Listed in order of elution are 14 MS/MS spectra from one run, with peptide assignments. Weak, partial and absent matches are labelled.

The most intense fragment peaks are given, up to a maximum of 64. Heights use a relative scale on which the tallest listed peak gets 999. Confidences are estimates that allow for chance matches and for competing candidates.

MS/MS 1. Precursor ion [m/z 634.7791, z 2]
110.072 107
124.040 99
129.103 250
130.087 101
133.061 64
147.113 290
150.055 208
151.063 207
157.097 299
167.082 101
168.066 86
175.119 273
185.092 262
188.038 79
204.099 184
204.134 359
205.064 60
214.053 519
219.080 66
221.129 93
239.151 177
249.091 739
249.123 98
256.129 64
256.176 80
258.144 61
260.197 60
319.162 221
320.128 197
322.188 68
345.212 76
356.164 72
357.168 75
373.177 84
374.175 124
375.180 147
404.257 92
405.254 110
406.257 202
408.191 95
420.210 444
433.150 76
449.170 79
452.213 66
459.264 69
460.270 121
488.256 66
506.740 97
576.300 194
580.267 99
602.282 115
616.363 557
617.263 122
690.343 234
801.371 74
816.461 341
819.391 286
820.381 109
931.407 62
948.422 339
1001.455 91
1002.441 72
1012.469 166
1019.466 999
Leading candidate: TM[+15.9949]AEENGVTDGK with an M+1 precursor (confident)
Mods: oxidation on M2
Formula: C49H82N14O23S
Intensity explained: 52%
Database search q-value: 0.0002
Stretches of unproven order: T1-M2, G7-V8
Annotation: 147.113 y1; 204.134 y2; 319.162 y3; 420.210 y4; 576.300 y6; 690.343 y7; 819.391 y8; 948.422 y9; 1019.466 y10; 249.091 b2; 320.128 b3; 449.170 b4; 129.103 y1-H2O; 130.087 y1-NH3; 801.371 y8-H2O; 931.407 y9-NH3; 1001.455 y10-H2O; 1002.441 y10-NH3; 185.092 b2-CH4SO; 256.129 b3-CH4SO; 602.282 p-CH4SO++; 157.097 internal GV; 219.080 internal M[+15.9949]A; 258.144 internal GVT

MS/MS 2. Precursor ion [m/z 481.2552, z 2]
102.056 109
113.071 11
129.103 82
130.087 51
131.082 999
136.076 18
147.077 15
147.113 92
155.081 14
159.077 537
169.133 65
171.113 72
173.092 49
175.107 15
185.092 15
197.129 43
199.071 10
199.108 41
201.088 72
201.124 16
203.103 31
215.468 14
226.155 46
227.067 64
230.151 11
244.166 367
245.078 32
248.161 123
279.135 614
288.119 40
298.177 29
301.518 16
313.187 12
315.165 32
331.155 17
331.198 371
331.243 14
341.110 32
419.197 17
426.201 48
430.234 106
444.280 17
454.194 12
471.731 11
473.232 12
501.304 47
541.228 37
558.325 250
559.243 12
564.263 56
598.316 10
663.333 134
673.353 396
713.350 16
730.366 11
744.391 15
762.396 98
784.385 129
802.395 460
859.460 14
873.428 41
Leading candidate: TPVVNSDTK with an M+1 precursor (fairly confident)
Mods: none
Formula: C40H69N11O16
Intensity explained: 15%
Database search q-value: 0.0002
Stretches of unproven order: N5-S6
Annotation: 147.113 y1; 248.161 y2; 564.263 y5; 663.333 y6; 762.396 y7; 859.460 y8; 430.234 y8++; 199.108 b2; 298.177 b3; 598.316 b6; 713.350 b7; 129.103 y1-H2O; 130.087 y1-NH3; 230.151 y2-H2O; 744.391 y7-H2O; 171.113 a2

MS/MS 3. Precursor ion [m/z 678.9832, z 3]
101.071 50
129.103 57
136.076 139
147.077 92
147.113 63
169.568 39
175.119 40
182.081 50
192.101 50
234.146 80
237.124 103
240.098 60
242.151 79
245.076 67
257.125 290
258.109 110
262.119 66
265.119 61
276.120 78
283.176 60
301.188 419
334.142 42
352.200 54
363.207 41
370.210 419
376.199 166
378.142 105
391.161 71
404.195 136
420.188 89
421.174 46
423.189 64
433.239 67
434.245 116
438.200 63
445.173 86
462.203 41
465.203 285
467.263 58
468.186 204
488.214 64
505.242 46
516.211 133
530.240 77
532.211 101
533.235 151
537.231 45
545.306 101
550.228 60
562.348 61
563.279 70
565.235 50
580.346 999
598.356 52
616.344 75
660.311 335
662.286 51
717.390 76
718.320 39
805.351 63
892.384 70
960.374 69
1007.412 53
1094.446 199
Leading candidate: EEADGHPAGGGPGGGATAGGGGAVK with an M+1 precursor (tentative)
Annotation: 147.113 y1; 545.306 y7; 616.344 y8; 717.390 y9; 129.103 y1-H2O; 960.374 b11-H2O

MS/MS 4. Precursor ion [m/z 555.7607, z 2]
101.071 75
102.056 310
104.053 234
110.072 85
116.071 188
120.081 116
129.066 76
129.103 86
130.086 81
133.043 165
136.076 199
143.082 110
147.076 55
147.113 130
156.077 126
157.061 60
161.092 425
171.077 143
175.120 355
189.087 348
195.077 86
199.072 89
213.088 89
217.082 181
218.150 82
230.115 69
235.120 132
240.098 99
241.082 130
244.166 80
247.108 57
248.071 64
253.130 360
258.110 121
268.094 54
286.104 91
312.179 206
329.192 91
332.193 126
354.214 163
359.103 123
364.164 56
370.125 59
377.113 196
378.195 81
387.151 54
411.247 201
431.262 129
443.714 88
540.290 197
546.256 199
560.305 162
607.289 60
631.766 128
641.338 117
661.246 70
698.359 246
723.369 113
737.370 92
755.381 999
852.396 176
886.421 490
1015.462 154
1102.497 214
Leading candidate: QEEYEVNAK with an M+1 precursor (confident)
Mods: none
Formula: C47H72N12O19
Intensity explained: 23%
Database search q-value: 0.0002
Stretches of unproven order: Q1-E2
Annotation: 147.113 y1; 218.150 y2; 332.193 y3; 431.262 y4; 560.305 y5; 723.369 y6; 258.110 b2; 387.151 b3; 129.103 y1-H2O; 130.086 y1-NH3; 240.098 b2-H2O; 241.082 b2-NH3; 370.125 b3-NH3; 661.246 b5-H2O; 101.071 a1; 230.115 a2; 546.256 p-H2O++; 102.056 immonium E; 136.076 immonium Y

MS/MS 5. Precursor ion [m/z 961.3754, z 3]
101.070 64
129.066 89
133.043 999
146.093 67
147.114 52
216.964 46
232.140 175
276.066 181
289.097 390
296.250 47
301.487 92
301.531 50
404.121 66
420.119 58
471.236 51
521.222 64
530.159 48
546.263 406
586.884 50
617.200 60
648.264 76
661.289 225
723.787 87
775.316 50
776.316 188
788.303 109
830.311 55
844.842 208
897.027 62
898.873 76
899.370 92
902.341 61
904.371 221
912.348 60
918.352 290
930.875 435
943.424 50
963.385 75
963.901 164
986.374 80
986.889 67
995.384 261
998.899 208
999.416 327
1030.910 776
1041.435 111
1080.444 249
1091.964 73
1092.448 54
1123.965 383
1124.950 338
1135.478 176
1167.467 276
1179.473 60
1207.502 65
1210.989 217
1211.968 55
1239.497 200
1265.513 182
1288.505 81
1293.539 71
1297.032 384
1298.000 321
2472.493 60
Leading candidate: GAC[+57.0215]N[+0.9840]GSSSVAEGDIEEM[+15.9949]EHQDDGQEGR with an M+1 precursor (fairly confident)
Mods: carbamidomethylation on C3, deamidation on N4 and oxidation on M17
Formula: C109H169N35O53S2
Intensity explained: 75%
Stretches of unproven order: G1-A2, G12-D13, E16-E18, G23-E25, G26-R27
Annotation: 232.140 y2; 546.263 y5; 661.289 y6; 776.316 y7; 904.371 y8; 1041.435 y9; 521.222 y9++; 723.787 y12++; 788.303 y13++; 844.842 y14++; 930.875 y16++; 995.384 y17++; 1030.910 y18++; 1080.444 y19++; 1123.965 y20++; 1167.467 y21++; 1210.989 y22++; 1239.497 y23++; 1297.032 y24++; 918.352 y25+++; 129.066 b2; 289.097 b3; 404.121 b4; 471.236 y4-H2O; 898.873 y16-CH4SO++; 963.385 y17-CH4SO++; 986.374 y17-H2O++; 986.889 y17-NH3++; 1091.964 y20-CH4SO++; 1135.478 y21-CH4SO++; 1207.502 y23-CH4SO++; 530.159 b6-H2O; 617.200 b7-H2O; 1288.505 b14-H2O; 101.070 a2; 276.066 internal C[+57.0215]N[+0.9840]; 420.119 internal C[+57.0215]N[+0.9840]GS; 133.043 immonium C(cam); 899.370 y16-CH4SO++ M+1

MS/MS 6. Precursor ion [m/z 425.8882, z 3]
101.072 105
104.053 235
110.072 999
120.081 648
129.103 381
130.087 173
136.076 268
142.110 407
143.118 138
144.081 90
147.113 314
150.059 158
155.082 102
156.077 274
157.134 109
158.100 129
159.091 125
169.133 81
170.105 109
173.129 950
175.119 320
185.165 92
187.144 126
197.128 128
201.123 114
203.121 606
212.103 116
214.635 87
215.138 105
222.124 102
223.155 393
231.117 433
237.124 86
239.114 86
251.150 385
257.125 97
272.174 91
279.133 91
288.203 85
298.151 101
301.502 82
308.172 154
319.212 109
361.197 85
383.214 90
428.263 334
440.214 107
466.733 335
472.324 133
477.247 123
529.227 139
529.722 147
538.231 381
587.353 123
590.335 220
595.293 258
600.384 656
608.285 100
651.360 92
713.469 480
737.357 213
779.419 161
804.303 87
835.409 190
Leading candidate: MVIPGGIDVHTH (tentative); alternatively MVLPGGIDVHTH (doubtful)
Leucine and isoleucine cannot be told apart here.
Annotation under the best match: 156.077 y1; 257.125 y2; 608.285 y5; 835.409 y8; 466.733 y9++; 231.117 b2; 239.114 y2-H2O; 203.121 a2; 212.103 internal PGG; 440.214 internal PGGID; 104.053 immonium M; 110.072 immonium H

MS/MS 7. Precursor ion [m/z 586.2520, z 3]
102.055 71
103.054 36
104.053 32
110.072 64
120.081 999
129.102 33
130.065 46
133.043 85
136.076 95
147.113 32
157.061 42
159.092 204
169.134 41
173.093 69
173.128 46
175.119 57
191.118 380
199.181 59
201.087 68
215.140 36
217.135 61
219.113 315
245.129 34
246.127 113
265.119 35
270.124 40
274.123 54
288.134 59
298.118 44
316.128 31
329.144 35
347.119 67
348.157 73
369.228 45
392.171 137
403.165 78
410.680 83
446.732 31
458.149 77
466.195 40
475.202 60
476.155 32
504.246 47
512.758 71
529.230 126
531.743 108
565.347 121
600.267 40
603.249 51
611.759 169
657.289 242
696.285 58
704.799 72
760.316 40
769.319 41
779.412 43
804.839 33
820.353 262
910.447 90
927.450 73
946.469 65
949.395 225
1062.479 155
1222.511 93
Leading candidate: FAEWC[+57.0215]LEYGAHGC[+57.0215]R with an M+1 precursor (confident)
Mods: carbamidomethylation on C5 and carbamidomethylation on C13
Formula: C77H106N22O22S2
Intensity explained: 80%
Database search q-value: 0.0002
Stretches of unproven order: G12-C13
Annotation: 175.119 y1; 392.171 y3; 529.230 y4; 265.119 y4++; 600.267 y5; 657.289 y6; 329.144 y6++; 820.353 y7; 410.680 y7++; 949.395 y8; 475.202 y8++; 1062.479 y9; 531.743 y9++; 1222.511 y10; 611.759 y10++; 704.799 y11++; 769.319 y12++; 804.839 y13++; 219.113 b2; 348.157 b3; 466.195 y8-H2O++; 603.249 y10-NH3++; 696.285 y11-NH3++; 760.316 y12-H2O++; 191.118 a2; 173.093 internal AE-CO; 201.087 internal AE; 246.127 internal C[+57.0215]L-CO; 274.123 internal C[+57.0215]L; 288.134 internal EW-CO; 298.118 internal EW-H2O; 316.128 internal EW; 347.119 internal WC[+57.0215]; 403.165 internal C[+57.0215]LE; 102.055 immonium E; 110.072 immonium H; 120.081 immonium F; 133.043 immonium C(cam); 136.076 immonium Y; 159.092 immonium W

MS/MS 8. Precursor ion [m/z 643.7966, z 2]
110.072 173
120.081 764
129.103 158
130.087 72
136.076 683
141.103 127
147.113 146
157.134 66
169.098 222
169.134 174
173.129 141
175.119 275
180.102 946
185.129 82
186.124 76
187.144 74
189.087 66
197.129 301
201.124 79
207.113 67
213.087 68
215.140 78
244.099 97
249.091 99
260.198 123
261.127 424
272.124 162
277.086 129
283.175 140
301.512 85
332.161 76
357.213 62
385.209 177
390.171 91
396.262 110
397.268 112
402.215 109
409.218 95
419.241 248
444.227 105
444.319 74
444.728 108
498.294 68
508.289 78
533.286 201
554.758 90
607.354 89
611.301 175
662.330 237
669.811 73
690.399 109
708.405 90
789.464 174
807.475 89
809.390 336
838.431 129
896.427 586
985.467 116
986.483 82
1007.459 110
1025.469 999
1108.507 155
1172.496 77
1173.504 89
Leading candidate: IM[+15.9949]ESFENPFR with an M+1 precursor (confident)
Mods: oxidation on M2
Formula: C57H84N14O18S
Intensity explained: 45%
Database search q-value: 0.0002
Stretches of unproven order: P8-F9
Annotation: 175.119 y1; 419.241 y3; 533.286 y4; 662.330 y5; 809.390 y6; 896.427 y7; 1025.469 y8; 1172.496 y9; 261.127 b2; 390.171 b3; 402.215 y3-NH3; 1007.459 y8-H2O; 1108.507 y9-CH4SO; 197.129 b2-CH4SO; 611.301 p-CH4SO++; 120.081 immonium F; 1173.504 y9 M+1

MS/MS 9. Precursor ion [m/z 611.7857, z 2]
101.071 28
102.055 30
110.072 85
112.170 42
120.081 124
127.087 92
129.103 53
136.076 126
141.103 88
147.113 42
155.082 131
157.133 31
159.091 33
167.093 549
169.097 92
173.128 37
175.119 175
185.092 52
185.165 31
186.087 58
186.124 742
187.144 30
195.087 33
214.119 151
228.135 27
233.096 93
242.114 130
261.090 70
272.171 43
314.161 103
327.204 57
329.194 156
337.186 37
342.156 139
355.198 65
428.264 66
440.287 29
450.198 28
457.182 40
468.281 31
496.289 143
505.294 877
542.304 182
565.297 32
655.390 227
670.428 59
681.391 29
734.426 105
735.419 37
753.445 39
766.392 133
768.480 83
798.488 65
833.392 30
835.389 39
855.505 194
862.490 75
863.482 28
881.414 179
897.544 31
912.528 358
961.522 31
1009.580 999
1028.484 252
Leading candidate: none found

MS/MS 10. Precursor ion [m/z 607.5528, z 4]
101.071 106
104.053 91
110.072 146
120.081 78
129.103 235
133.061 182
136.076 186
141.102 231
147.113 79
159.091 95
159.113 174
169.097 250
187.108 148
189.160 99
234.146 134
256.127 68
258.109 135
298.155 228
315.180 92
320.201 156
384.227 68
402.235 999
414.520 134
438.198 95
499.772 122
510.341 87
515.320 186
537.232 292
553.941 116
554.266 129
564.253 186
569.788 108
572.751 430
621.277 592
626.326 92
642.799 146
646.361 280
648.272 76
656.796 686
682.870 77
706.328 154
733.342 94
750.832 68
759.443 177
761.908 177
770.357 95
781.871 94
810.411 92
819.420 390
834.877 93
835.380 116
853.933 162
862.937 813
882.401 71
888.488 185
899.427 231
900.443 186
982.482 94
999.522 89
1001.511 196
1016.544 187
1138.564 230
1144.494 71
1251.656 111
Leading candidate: PAPGFHHGDGPGNAVQEIMIPASK (confident)
Mods: none
Formula: C107H163N31O32S
Mass error: +0.8 ppm
Intensity explained: 50%
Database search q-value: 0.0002
Stretches of unproven order: P1-A2, P3-G12, P21-A22
Annotation: 147.113 y1; 234.146 y2; 402.235 y4; 515.320 y5; 646.361 y6; 759.443 y7; 888.488 y8; 1016.544 y9; 169.097 b2; 564.253 b12++; 621.277 b13++; 414.520 b13+++; 656.796 b14++; 438.198 b14+++; 706.328 b15++; 770.357 b16++; 834.877 b17++; 129.103 y1-H2O; 384.227 y4-H2O; 999.522 y9-NH3; 499.772 y9-H2O++; 141.102 a2; 256.127 internal PAS; 258.109 internal QE; 101.071 immonium Q; 104.053 immonium M; 110.072 immonium H; 120.081 immonium F; 835.380 b17++ M+1

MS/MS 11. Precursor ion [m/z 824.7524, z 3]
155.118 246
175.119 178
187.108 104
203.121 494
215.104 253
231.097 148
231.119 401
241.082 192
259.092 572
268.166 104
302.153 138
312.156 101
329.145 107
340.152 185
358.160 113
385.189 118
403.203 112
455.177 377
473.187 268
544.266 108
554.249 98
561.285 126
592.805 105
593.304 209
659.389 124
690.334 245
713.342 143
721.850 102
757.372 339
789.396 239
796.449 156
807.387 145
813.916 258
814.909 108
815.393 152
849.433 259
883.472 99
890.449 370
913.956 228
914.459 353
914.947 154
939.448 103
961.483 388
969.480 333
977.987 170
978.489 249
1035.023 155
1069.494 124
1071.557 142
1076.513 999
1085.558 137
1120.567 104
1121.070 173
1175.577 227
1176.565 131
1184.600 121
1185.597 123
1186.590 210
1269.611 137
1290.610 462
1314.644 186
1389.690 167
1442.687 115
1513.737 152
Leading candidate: VMATLQEALAQQDTSSHTAAQLR with an M+2 precursor (confident)
Mods: none
Formula: C102H172N32O37S
Intensity explained: 40%
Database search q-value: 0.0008
Stretches of unproven order: V1-M2, T14-S15, T18-L22
Annotation: 175.119 y1; 659.389 y6; 796.449 y7; 883.472 y8; 1071.557 y10; 1186.590 y11; 1314.644 y12; 1442.687 y13; 721.850 y13++; 1513.737 y14; 757.372 y14++; 813.916 y15++; 849.433 y16++; 913.956 y17++; 977.987 y18++; 1120.567 y21++; 231.119 b2; 302.153 b3; 403.203 b4; 713.342 y13-NH3++; 969.480 y18-NH3++; 385.189 b4-H2O; 203.121 a2; 329.145 internal QEA; 914.459 y17++ M+1; 978.489 y18++ M+1; 1121.070 y21++ M+1

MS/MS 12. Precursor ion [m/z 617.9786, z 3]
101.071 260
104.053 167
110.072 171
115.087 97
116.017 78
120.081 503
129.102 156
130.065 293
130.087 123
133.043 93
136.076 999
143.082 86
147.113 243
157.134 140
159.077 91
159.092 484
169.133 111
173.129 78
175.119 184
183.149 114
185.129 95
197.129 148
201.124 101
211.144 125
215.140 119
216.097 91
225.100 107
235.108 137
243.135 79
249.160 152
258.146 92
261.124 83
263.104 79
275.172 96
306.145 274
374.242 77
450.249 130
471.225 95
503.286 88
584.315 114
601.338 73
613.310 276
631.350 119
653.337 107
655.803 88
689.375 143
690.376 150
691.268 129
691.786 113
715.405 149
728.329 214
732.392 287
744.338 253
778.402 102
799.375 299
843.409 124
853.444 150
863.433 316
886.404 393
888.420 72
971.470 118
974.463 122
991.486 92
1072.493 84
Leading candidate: LPLMEC[+57.0215]VQM[+15.9949]TKEVQK with an M+2 precursor (fairly confident)
Mods: carbamidomethylation on C6 and oxidation on M9
Formula: C78H136N20O25S3
Intensity explained: 23%
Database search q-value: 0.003
Stretches of unproven order: L1-P2, L3-E5, M9-K11
Annotation: 147.113 y1; 275.172 y2; 374.242 y3; 503.286 y4; 211.144 b2; 584.315 b5; 744.338 b6; 843.409 b7; 971.470 b8; 129.102 y1-H2O; 130.087 y1-NH3; 258.146 y2-NH3; 243.135 y4-H2O++; 715.405 y6-NH3; 183.149 a2; 101.071 immonium Q; 104.053 immonium M; 133.043 immonium C(cam)

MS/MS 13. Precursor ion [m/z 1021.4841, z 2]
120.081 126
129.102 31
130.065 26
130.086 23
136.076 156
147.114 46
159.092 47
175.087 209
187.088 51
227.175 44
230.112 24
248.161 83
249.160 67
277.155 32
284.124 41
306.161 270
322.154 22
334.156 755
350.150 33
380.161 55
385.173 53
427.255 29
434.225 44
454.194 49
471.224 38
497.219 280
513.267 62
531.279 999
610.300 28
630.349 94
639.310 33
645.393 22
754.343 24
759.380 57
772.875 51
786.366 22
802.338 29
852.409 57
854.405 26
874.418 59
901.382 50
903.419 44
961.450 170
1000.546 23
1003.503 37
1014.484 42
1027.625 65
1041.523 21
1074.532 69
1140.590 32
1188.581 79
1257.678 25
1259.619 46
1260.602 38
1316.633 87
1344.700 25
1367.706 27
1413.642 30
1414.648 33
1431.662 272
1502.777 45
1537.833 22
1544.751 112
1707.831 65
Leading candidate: FWYLN[+0.9840]GANLSDEVPGETK with an M+1 precursor (fairly confident)
Mods: deamidation on N5
Formula: C93H133N21O31
Intensity explained: 79%
Stretches of unproven order: F1-W2, G15-E16
Annotation: 147.114 y1; 248.161 y2; 434.225 y4; 531.279 y5; 630.349 y6; 759.380 y7; 874.418 y8; 961.450 y9; 1074.532 y10; 1188.581 y11; 1259.619 y12; 1316.633 y13; 1431.662 y14; 1544.751 y15; 772.875 y15++; 1707.831 y16; 854.405 y16++; 334.156 b2; 497.219 b3; 610.300 b4; 129.102 y1-H2O; 130.086 y1-NH3; 513.267 y5-H2O; 1413.642 y14-H2O; 1414.648 y14-NH3; 306.161 a2; 249.160 internal YL-CO; 277.155 internal YL; 284.124 internal PGE; 322.154 internal WY-CO; 350.150 internal WY; 385.173 internal PGET; 120.081 immonium F; 136.076 immonium Y; 159.092 immonium W

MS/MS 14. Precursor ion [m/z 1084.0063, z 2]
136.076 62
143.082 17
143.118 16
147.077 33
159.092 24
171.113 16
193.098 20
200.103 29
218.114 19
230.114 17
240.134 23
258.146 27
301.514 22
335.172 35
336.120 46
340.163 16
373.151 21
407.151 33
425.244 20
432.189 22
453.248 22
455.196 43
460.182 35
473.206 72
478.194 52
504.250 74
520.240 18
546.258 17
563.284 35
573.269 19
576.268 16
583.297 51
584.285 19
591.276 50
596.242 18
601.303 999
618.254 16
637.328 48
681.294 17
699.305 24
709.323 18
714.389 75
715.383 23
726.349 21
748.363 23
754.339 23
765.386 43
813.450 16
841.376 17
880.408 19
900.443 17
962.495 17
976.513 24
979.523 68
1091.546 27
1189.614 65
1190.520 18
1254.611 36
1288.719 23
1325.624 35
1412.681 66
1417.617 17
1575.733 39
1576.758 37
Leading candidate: AAGYDLYSAYDYVIPPMEK with an M+1 precursor (confident)
Mods: none
Formula: C101H144N20O31S
Intensity explained: 64%
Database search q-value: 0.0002
Stretches of unproven order: Y4-D5, P16-K19
Annotation: 504.250 y4; 601.303 y5; 714.389 y6; 813.450 y7; 976.513 y8; 1091.546 y9; 1254.611 y10; 1412.681 y12; 1575.733 y13; 143.082 b2; 200.103 b3; 478.194 b5; 591.276 b6; 754.339 b7; 841.376 b8; 258.146 y2-H2O; 583.297 y5-H2O; 460.182 b5-H2O; 573.269 b6-H2O; 563.284 a6; 726.349 a7; 336.120 internal GYD; 455.196 internal PPME; 136.076 immonium Y

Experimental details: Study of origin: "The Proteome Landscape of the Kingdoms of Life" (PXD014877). A survey of the proteomes of about 100 taxonomically diverse organisms from all kingdoms of life (bacteria, archaea, protists, fungi, plants, animals), measured with one standardized workflow using a microstructured chromatography column. Eukaryotic digests were split into 8 high-pH reversed-phase fractions, while prokaryotes were measured as single runs. The data are used to compare proteome composition across species and to train peptide property prediction. Recorded for this sample: organism: Gallus gallus; fraction: high-pH fraction 7. The digestion used trypsin. Instrument: Q Exactive (fragmentation by HCD).